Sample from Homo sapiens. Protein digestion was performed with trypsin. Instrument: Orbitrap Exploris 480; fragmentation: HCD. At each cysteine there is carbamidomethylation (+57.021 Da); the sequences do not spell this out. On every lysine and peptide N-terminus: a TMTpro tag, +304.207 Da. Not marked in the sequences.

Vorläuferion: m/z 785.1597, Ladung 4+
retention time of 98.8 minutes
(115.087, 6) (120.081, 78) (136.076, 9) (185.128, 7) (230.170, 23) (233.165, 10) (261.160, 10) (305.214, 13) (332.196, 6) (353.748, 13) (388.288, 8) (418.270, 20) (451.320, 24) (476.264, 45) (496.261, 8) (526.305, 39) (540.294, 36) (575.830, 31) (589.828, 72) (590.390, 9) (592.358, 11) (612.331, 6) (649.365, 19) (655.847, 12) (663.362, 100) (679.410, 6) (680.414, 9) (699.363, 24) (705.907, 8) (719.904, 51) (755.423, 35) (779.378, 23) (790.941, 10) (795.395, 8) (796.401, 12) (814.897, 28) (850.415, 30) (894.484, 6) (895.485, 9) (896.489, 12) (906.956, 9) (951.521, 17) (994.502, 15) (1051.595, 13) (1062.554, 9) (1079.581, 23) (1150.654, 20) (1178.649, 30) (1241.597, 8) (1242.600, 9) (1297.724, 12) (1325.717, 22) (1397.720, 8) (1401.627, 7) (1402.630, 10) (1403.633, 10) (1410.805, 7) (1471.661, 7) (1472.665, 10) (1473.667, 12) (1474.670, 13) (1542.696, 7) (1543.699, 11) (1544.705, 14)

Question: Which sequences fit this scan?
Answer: VRFEDGAVFLAACSSGDTDEVRK (firm)

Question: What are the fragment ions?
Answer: 120.08 [imm F]; 185.13 [int LA]; 233.17 [int FL-28]; 261.16 [int FL]; 305.21 [whole tag]; 332.20 [int FLA]; 353.75 [y3^2]; 418.27 [y4^2]; 451.32 [y1]; 476.26 [b5^2]; 496.26 [b6-17^2]; 526.31 [y6^2]; 540.29 [b7^2]; 589.83 [b8^2]; 590.39 [y2-17]; 612.33 [y8^2]; 655.85 [y9^2]; 663.36 [b9^2]; 699.36 [y10^2]; 719.90 [b10^2]; 755.42 [b11^2]; 779.38 [y11^2]; 790.94 [b12^2]; 814.90 [y12^2]; 850.42 [y13^2]; 906.96 [y14^2]; 951.52 [b5]; 1062.55 [b7-17]; 1079.58 [b7]; 1150.65 [a8]; 1178.65 [b8]; 1297.72 [a9]; 1325.72 [b9]; 1397.72 [y10]